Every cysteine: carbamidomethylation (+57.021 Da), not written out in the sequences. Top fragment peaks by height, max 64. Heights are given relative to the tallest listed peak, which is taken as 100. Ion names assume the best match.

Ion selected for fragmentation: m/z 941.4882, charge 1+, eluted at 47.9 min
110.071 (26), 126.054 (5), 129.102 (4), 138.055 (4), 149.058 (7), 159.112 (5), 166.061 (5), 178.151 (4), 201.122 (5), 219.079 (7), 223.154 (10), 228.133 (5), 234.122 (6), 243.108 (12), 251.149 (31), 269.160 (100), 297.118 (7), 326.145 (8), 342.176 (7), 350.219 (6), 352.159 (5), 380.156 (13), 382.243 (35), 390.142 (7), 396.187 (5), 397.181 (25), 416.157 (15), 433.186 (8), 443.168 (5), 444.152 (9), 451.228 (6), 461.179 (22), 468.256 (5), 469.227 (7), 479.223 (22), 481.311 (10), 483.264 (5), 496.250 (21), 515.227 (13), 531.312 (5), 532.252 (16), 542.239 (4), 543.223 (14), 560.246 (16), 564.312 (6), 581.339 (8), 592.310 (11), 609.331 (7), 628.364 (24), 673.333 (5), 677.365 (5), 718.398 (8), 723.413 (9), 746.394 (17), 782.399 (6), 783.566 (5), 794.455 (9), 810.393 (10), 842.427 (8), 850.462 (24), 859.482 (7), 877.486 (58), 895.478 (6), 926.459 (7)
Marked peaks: imm H at 110.071; b2+ at 219.079; int GAV at 228.133; int ANG at 243.108; y2-H2O+ at 251.149; y2+ at 269.160; b4-CH4SO+ at 326.145; int NGAV at 342.176; int VIH at 350.219; y3+ at 382.243; b4+ at 390.142; b5-CH4SO+ at 397.181; a5+ at 433.186; b5-H2O+ at 443.168; b5-NH3+ at 444.152; b5+ at 461.179; y4+ at 481.311; b6-CH4SO+ at 496.250; a6+ at 532.252; b6-H2O+ at 542.239; b6-NH3+ at 543.223; b6+ at 560.246; b7-CH4SO+ at 609.331; b7+ at 673.333; y7+ at 723.413; b8-CH4SO+ at 746.394; a8+ at 782.399; y8+ at 794.455; b8+ at 810.393; prec-CH4SO+ at 877.486
Best match: M(+15.99)ANGAVIHL (prob. 99%)
Formula: C40H68N12O12S
Precursor error: +0.9 ppm
Cleavages seen: 7 of 8
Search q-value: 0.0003
Protein match: Splicing factor 3A subunit 1 (SF3A1, Q15459)
Observed mass: 940.481 Da
Order not shown by the fragments: N3-G4

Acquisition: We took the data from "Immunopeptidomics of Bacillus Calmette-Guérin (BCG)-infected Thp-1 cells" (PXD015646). Conditions of this sample: organism: Homo sapiens infected with Mycobacterium bovis BCG; strain: THP-1; material: macrophage-like cells (PMA-differentiated); treatment: infection with BCG-GFP; extract: HLA class I-bound peptides (W6/32 immunoprecipitation); fraction: pooled odd HPLC fractions. The samples were not digested with a protease. Source instrument: Orbitrap Fusion Lumos.